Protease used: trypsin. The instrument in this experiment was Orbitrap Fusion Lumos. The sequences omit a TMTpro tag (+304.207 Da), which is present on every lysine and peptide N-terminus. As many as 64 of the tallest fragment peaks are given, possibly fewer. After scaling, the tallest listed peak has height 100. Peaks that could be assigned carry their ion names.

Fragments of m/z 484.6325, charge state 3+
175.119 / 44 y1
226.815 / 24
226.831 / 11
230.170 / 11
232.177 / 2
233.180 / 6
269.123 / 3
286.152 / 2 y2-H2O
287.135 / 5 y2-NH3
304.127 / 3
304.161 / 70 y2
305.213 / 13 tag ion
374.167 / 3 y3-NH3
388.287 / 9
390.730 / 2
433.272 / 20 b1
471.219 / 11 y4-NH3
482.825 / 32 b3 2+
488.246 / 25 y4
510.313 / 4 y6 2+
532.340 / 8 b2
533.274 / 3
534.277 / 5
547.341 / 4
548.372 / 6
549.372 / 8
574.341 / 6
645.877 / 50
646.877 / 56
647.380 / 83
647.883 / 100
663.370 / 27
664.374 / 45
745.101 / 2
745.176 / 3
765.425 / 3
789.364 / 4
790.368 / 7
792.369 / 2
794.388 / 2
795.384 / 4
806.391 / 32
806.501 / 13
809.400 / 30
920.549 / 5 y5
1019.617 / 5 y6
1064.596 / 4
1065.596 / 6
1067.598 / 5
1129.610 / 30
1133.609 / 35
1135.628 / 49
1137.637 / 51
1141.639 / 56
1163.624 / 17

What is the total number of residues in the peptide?
The peptide is 7 residues long.

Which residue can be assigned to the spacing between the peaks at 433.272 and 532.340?
They sit 99.068 apart, and that matches valine (V) (residue mass 99.068).

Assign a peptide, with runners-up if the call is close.
1. QVKPSER	99%

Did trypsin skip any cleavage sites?
None were missed.